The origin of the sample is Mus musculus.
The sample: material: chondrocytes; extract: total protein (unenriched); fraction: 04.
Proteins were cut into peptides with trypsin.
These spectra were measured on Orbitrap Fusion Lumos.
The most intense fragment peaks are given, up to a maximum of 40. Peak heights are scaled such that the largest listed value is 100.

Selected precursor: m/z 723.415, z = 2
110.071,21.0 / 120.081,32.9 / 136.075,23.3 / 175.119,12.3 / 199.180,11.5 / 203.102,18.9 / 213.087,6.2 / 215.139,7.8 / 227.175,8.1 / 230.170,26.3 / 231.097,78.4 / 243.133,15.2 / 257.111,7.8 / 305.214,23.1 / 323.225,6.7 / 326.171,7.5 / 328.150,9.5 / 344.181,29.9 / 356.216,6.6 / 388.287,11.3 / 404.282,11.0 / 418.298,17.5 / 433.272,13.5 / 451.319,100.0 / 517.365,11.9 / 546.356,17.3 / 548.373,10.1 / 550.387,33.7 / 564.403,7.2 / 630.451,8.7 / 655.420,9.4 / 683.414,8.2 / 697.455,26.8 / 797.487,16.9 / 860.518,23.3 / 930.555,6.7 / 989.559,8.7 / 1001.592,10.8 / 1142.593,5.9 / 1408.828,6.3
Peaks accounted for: immonium F = 120.081 | immonium Y = 136.075 | int(LL-CO) = 199.180 | a2+ = 203.102 | b2-H2O+ = 213.087 | int(EL-CO) = 215.139 | int(LL) = 227.175 | b2+ = 231.097 | int(EL) = 243.133 | tag ion = 305.214 | b3-H2O+ = 326.171 | b3+ = 344.181 | int(ELL) = 356.216 | y1+ = 451.319 | y2+ = 550.387 | y3+ = 697.455 | y4+ = 860.518 | y5+ = 989.559
Interpretation: TELLEYFVK[TMTpro] [99%]
Modifications: a TMTpro tag on K9
Elemental formula: C63[13C]7H109N11[15N]2O19
Cleavages seen: 7 of 8
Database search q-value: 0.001
Source protein: E3 ubiquitin/ISG15 ligase TRIM25 (Trim25, Q61510)